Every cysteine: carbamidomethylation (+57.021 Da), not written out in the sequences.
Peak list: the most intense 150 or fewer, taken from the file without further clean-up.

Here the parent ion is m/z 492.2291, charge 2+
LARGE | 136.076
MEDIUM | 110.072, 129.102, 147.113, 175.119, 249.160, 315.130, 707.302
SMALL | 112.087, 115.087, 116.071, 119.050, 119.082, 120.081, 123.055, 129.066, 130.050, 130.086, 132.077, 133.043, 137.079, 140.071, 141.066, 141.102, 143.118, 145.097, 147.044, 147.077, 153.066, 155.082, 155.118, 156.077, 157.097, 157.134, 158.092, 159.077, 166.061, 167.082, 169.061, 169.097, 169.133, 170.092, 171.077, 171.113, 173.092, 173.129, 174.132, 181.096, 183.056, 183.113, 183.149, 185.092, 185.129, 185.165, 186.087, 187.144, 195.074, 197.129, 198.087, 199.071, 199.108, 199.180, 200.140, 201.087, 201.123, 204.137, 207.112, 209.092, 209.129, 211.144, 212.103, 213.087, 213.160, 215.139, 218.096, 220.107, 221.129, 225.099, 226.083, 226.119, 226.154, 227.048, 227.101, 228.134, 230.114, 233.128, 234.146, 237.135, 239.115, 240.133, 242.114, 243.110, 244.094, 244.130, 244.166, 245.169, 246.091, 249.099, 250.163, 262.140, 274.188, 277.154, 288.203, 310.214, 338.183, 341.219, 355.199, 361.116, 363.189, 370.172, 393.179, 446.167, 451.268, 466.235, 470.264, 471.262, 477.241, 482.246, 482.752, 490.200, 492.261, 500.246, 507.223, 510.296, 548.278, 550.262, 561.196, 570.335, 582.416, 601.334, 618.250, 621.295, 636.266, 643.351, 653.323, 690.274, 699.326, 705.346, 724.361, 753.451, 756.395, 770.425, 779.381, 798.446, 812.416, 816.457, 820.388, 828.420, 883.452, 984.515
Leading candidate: YLAENMDK (0.99)
PTMs: none
Error: +0.7 ppm
Matched intensity: 52%
Cleavages seen: 7 of 7
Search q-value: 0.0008
Order not shown by the fragments: none
Peaks accounted for:
  129.102 y1-H2O
  130.086 y1-NH3
  136.076 imm Y
  137.079 imm Y isotope
  147.113 y1
  157.134 internal LA-CO
  173.092 internal AE-CO
  185.129 internal LA
  201.087 internal AE
  218.096 internal NM-CO
  226.083 internal EN-H2O
  244.094 internal EN
  244.130 y2-H2O
  246.091 internal NM
  249.160 a2
  250.163 a2 isotope
  262.140 y2
  277.154 b2
  315.130 internal AEN
  361.116 internal NMD
  393.179 y3
  446.167 internal AENM
  490.200 y4-NH3
  507.223 y4
  618.250 y5-H2O
  636.266 y5
  690.274 y6-NH3
  707.302 y6
  820.388 y7

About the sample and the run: The study's record names Spodoptera frugiperda and Trichoplusia ni. Protease: trypsin. Fragment m/z values are singly charged equivalents where a charge could be assigned, and as recorded otherwise.